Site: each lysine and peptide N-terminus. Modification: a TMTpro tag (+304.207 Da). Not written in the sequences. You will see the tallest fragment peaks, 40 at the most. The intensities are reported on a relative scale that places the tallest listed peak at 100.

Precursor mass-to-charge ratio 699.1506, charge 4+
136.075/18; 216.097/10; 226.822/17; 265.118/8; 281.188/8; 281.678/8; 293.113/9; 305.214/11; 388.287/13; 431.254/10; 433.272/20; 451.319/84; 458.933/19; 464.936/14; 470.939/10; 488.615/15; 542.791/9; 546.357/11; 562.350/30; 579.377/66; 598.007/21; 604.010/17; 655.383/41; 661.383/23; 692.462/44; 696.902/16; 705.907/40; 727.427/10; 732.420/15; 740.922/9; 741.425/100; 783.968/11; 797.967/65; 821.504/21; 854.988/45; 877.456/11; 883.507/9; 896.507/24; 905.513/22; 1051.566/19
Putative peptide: QLDTDKTALNTYELQK
Confidence in the match: 99%
Could also be: none
Modified residues: only the fixed ones
Elemental formula: C105[13C]21H208N24[15N]6O39
Mass error: -0.3 ppm
Organism: Bdellovibrio bacteriovorus
Precursor neutral mass: 2792.573 Da
Order not shown by the fragments: T4-D5
Annotation: imm(Y) (136.075); int. NT (216.097); int. TY (265.118); y2-NH3²⁺ (281.678); int. YE (293.113); cleaved tag (305.214); b1 (433.272); y1 (451.319); b2 (546.357); y2-NH3 (562.350); y2 (579.377); b6²⁺ (655.383); b3 (661.383); y3 (692.462); b7-H2O²⁺ (696.902); b7²⁺ (705.907); b8-H2O²⁺ (732.420); b8²⁺ (741.425); b9²⁺ (797.967); y4 (821.504); b10²⁺ (854.988); b5 (877.456); b11-H2O²⁺ (896.507); b11²⁺ (905.513); b13²⁺ (1051.566)

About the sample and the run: Sample organism: Bdellovibrio bacteriovorus HD100. Recorded for this sample: strain: HD100 and K-12 MG1655; material: cell pellet; genotype: wild type; medium: Ca/HEPES buffer. The protease used was trypsin. Analysis was carried out on Orbitrap Fusion Lumos.